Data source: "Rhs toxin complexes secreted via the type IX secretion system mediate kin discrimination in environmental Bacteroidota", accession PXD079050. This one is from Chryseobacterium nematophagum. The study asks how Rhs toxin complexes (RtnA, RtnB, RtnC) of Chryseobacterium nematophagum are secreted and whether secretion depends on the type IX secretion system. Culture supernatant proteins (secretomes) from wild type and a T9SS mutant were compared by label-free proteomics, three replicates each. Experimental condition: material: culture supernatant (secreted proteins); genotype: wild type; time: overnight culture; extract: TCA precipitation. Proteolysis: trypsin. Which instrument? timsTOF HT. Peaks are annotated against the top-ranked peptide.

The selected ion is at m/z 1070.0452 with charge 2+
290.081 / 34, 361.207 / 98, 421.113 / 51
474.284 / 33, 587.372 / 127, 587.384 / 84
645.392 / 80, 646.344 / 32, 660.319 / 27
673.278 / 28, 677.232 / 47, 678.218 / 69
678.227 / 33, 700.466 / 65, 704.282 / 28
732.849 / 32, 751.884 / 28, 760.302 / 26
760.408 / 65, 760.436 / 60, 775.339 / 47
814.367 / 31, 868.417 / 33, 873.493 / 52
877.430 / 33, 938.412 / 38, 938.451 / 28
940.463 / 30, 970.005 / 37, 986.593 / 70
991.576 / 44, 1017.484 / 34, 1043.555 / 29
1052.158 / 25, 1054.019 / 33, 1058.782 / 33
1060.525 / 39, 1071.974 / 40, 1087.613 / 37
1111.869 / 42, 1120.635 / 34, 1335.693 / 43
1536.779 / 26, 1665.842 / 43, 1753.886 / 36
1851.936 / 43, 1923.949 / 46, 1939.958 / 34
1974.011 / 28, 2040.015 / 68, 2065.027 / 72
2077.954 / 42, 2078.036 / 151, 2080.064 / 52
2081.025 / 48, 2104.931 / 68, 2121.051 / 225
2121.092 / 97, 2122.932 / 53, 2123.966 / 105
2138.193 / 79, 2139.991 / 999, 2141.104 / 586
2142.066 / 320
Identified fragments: y6 = 645.392, y7 = 760.408, y8 = 873.493, y9 = 986.593, y14 = 1536.779, y15 = 1665.842, y17 = 1851.936, y18++ = 970.005, y19 = 2040.015, b7 = 660.319, b8 = 775.339, b9 = 938.412, y16-NH3++ = 868.417
Candidate: VTSVSEGDYNTLLDGNLTIK
Probability: 90%
Modified residues: none
Elemental formula: C92H151N23O35
Matched intensity: 12%
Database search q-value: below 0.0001
Order not fixed by the main ion series: V4-S5, N10-T11, G15-K20